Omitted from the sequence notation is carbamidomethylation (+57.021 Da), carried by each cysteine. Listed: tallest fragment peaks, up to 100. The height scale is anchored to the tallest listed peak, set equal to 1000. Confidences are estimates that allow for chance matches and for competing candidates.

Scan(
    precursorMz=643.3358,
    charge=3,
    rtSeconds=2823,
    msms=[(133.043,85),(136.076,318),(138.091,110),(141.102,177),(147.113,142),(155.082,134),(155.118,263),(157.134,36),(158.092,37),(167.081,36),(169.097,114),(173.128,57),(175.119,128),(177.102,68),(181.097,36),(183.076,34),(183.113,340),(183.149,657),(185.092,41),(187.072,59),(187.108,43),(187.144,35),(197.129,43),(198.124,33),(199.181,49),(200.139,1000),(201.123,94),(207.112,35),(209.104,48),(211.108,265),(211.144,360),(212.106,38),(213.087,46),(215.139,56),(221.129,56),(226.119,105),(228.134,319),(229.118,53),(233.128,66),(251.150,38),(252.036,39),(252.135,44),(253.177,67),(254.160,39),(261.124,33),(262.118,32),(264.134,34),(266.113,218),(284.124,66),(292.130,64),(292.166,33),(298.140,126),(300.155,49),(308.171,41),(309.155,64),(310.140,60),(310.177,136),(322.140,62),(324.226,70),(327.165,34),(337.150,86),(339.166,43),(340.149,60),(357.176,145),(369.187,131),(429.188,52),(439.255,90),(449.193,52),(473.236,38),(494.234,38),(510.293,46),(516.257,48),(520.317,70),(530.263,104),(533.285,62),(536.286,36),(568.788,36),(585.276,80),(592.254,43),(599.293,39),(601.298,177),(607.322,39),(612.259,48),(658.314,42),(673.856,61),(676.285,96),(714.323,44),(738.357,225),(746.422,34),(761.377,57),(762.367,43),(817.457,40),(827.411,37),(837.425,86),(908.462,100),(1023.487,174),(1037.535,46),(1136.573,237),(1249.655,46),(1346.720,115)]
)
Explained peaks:
mz,ion
136.076,Imm-Y
147.113,y(1)
200.139,a(2)
211.108,b(2)-NH3
226.119,int. GPA
228.134,b(2)
266.113,int. EGP-H2O
284.124,int. EGP
292.130,int. AGY
292.166,y(2)-H2O
300.155,int. LEG
308.171,int. AVH
310.177,y(2)
324.226,int. PII
339.166,b(3)-H2O
340.149,b(3)-NH3
357.176,b(3)
429.188,int. HAGY
439.255,int. PIID
473.236,y(3)
510.293,int. PIIDA
530.263,y(4)
568.788,y(10)^2
601.298,y(5)
673.856,y(12)^2
738.357,y(6)
837.425,y(7)
908.462,y(8)
1023.487,y(9)
1136.573,y(10)
1249.655,y(11)
1346.720,y(12)
Ranking:
- NLEGPAPIIDAVHAGYYK - very strong
PTMs: none
Mass error: +0.8 ppm
Backbone bonds with an ion: 14 of 17
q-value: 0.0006

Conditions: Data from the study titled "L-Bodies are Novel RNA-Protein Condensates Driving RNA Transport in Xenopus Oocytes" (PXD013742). Origin (species): Xenopus laevis. The study isolates L-bodies, RNA-protein condensates involved in RNA localization in Xenopus oocytes, and characterizes their proteome. Cross-linked stage II oocyte lysate was separated by size-exclusion chromatography, and void-volume fraction pools were immunoprecipitated with antibodies against an hnRNP protein or Staufen, or with control IgG, for LC-MS/MS. Recorded for this sample: material: oocyte lysate, cross-linked, size-exclusion void-volume fractions; time: stage II oocyte. For digestion, trypsin was used. Mass spectrometer: Q Exactive.